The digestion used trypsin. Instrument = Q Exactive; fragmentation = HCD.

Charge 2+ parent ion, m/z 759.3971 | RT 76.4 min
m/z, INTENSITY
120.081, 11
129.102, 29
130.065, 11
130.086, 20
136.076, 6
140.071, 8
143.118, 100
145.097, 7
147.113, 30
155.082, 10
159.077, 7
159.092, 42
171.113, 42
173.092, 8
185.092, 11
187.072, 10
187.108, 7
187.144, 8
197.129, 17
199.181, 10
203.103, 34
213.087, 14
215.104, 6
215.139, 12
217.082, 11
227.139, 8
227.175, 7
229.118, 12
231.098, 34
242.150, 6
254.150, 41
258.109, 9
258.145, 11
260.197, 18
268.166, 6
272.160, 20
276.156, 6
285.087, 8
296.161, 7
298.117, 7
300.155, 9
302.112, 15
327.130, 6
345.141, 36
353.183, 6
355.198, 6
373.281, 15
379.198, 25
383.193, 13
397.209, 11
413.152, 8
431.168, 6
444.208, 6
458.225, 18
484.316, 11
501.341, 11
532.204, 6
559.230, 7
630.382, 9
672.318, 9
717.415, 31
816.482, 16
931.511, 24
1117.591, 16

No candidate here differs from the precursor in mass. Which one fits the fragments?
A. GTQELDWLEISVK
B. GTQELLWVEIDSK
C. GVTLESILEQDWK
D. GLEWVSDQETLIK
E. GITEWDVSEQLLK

Which one? E, GITEWDVSEQLLK.

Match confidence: firm, 99%
Fragment assignments: 147.113 y1, 260.197 y2, 373.281 y3, 501.341 y4, 630.382 y5, 717.415 y6, 816.482 y7, 931.511 y8, 1117.591 y9, 171.113 b2, 272.160 b3, 129.102 y1-H2O, 130.086 y1-NH3, 484.316 y4-NH3, 254.150 b3-H2O, 383.193 b4-H2O, 143.118 a2, 187.108 internal VS, 187.144 internal IT-CO, 197.129 internal IT-H2O, 199.181 internal LL-CO, 203.103 internal TE-CO, 213.087 internal TE-H2O, 215.104 internal DV, 215.139 internal IT, 217.082 internal SE, 227.175 internal LL, 231.098 internal TE, 242.150 internal QL, 258.109 internal EQ, 302.112 internal WD, 327.130 internal SEQ-H2O, 345.141 internal SEQ, 444.208 internal VSEQ, 458.225 internal SEQL, 532.204 internal TEWD, 159.092 W immonium